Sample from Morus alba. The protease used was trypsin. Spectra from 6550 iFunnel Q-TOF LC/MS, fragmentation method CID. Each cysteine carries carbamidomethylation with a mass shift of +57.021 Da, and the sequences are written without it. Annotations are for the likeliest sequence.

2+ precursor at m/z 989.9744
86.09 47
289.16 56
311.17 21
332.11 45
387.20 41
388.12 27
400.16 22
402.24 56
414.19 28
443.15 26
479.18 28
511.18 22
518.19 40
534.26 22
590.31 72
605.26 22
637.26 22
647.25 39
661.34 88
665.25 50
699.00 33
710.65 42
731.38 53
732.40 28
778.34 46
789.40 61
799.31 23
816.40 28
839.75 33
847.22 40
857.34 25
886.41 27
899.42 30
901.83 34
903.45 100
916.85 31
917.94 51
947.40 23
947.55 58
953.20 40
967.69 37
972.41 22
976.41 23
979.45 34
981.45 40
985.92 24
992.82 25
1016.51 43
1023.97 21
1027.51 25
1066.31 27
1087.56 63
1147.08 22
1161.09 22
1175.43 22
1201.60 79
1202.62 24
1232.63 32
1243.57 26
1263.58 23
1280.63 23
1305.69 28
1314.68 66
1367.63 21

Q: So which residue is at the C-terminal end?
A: Arginine, symbol R.

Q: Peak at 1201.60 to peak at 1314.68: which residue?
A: The peaks are 113.08 apart, matching leucine or isoleucine (L/I) with residue mass 113.08.

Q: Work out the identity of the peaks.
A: y9 903.45; y6 661.34; y12 1201.60; y5 590.31; y13 1314.68; y11 1087.56; y8 789.40; y3 402.24; y2 289.16; y14++ 731.38; b5 665.25; imm(L/I) 86.09; b6 778.34; b3 332.11; y10 1016.51; b4 518.19; precursor-NH3++ 981.45; b5-H2O 647.25; y9-NH3 886.41; a5 637.26

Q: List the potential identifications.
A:
- SEDWFLNALNGAAGMLNR - firm

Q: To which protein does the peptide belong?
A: PB1 domain-containing protein (L484_017330, W9RRN1, Morus notabilis), residues 186 to 203.

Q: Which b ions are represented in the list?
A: b3, b4, b5 and b6.

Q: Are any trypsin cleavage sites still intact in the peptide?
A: No missed cleavages.

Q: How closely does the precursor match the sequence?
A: The m/z should be 989.9756 in theory, so the error is -1.2 ppm.